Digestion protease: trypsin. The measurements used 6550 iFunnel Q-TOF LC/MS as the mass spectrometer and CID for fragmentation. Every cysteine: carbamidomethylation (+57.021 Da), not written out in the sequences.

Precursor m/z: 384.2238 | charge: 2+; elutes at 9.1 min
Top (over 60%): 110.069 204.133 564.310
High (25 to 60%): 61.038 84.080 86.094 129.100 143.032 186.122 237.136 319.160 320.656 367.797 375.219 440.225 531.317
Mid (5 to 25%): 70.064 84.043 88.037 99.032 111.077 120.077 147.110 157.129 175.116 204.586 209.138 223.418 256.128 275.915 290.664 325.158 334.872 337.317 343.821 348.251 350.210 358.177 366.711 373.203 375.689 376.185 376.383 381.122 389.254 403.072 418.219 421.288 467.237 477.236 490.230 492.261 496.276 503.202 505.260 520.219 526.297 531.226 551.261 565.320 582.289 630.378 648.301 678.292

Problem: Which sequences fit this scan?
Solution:
1) HVLVDGK (confidence 98%)

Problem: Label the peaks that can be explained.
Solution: y1 at 147.11; y2 at 204.13; y3 at 319.16; y5 at 531.32; y6 at 630.38; b2 at 237.14; b5 at 564.31; y2-H2O at 186.12; a2 at 209.14; precursor-H2O^2+ at 375.22; imm(K-NH3) at 84.08; imm(L/I) at 86.09; imm(H) at 110.07